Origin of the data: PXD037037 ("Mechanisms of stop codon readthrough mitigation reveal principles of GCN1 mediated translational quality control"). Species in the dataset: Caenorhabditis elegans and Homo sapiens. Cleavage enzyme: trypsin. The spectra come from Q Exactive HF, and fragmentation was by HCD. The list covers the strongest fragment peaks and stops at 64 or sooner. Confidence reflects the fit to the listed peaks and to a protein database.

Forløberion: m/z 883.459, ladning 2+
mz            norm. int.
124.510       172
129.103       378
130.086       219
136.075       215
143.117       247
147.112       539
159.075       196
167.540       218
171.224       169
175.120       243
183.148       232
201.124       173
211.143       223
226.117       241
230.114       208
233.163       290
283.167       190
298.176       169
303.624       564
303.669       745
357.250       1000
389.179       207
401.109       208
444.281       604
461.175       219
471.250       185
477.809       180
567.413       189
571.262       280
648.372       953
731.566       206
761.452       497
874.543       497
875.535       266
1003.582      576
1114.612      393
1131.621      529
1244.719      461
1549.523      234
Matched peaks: 147.112 (y1 +K); 357.250 (y3 +PL); 444.281 (y4 +S); 648.372 (y6 +GF); 761.452 (y7 +L); 874.543 (y8 +L); 1003.582 (y9 +E); 1131.621 (y10 +Q); 1244.719 (y11 +L); 159.075 (b2 +TG); 129.103 (y1-H2O); 130.086 (y1-NH3); 1114.612 (y10-NH3); 183.148 (internal PL-CO); 211.143 (internal PL); 298.176 (internal SPL); 389.179 (internal GFSP)
Possible sequences:
1. TGSEM[Oxidation]LQELLGFSPLK (99%)
Elemental formula: C78H128N18O26S | Backbone bonds with an ion: 10 of 15